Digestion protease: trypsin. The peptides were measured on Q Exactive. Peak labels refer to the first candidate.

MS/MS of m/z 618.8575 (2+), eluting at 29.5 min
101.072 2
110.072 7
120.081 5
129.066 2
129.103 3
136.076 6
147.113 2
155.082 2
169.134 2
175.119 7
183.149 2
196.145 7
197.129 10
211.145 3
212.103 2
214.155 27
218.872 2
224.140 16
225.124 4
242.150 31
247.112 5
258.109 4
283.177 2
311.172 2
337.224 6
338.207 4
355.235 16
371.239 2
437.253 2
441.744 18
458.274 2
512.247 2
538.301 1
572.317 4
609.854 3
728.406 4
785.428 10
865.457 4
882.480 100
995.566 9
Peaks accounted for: 882.480 y9 | 242.150 b2 | 214.155 a2 | 441.744 y9++ | 224.140 b2-H2O | 355.235 b3 | 785.428 y8 | 197.129 int PV | 995.566 y10 | 175.119 y1 | 337.224 b3-H2O | 865.457 y9-NH3 | 728.406 y7 | 225.124 b2-NH3 | 572.317 y5 | 338.207 b3-NH3 | 211.145 int IP | 609.854 precursor-H2O++ | 183.149 int IP-CO | 101.072 a1 | 371.239 y3 | 458.274 y4 | 169.134 int PV-CO | 212.103 int PGG | 155.082 int PG | 311.172 int PGGV | 512.247 int PGGVNS
Plausible peptides: {"QLIPGGVNSPVR": "very high, 99%"}
PTMs: none | Elemental formula: C54H93N17O16 | Calculated mass: 1235.6986 Da | Mass error: +1.5 ppm | Cleavages seen: 8 of 11